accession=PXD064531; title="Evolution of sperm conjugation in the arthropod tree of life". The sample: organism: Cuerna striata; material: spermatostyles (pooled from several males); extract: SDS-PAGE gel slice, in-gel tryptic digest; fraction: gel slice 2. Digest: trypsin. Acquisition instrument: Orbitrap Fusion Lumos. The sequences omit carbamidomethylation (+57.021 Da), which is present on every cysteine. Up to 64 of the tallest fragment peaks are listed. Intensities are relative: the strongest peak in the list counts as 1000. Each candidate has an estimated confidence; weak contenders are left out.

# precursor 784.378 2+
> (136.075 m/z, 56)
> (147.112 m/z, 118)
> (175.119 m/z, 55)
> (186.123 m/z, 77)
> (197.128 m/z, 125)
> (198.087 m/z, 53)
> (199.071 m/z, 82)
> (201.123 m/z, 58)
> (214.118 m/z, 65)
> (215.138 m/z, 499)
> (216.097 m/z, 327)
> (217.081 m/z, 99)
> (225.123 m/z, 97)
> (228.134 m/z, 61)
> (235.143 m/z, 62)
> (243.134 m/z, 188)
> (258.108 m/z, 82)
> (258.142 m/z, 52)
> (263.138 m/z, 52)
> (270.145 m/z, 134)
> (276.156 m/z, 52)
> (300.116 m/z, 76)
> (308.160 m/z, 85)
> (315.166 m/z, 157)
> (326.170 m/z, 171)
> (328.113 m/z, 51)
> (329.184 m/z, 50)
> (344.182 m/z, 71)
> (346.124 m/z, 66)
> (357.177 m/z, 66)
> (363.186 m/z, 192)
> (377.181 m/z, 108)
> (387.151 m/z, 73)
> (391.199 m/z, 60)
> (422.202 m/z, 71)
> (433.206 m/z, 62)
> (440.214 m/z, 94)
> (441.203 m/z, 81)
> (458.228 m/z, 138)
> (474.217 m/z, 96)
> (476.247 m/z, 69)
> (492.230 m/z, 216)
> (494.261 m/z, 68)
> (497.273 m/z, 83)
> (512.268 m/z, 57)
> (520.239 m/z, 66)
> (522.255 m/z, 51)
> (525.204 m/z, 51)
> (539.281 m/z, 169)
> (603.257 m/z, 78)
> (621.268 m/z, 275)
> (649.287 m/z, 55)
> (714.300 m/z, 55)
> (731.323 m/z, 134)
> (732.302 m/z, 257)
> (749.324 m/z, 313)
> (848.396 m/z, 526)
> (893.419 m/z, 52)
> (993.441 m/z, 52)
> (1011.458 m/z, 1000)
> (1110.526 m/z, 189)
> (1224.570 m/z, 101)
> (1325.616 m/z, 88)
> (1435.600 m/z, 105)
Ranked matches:
1) ELTNVYVQEESEK (99%)
Modified residues: none
Monoisotopic mass: 1566.7413 Da
Explained intensity: 83%
Bond coverage: 11 of 12
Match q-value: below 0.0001
Protein match: Uncharacterized protein (g.9538, A0A1B6FKU9)
Order not shown by the fragments: E1-L2
Explained peaks: immonium Y 136.075, y1 147.112, NV-CO internal 186.123, TN-H2O internal 198.087, ES-H2O internal 199.071, NV internal 214.118, a2 215.138, TN internal 216.097, ES internal 217.081, b2-H2O 225.123, VQ internal 228.134, VY-CO internal 235.143, b2 243.134, QE internal 258.108, y2-H2O 258.142, VY internal 263.138, y2 276.156, TNV internal 315.166, b3-H2O 326.170, EES-H2O internal 328.113, b3 344.182, EES internal 346.124, VQE internal 357.177, y3 363.186, NVY internal 377.181, QEE internal 387.151, YVQ internal 391.199, b4-H2O 440.214, b4 458.228, y4-H2O 474.217, NVYV internal 476.247, y4 492.230, YVQE internal 520.239, b5-H2O 539.281, y5-H2O 603.257, y5 621.268, y6-H2O 731.323, y6-NH3 732.302, y6 749.324, y7 848.396, y8-H2O 993.441, y8 1011.458, y9 1110.526, y10 1224.570, y11 1325.616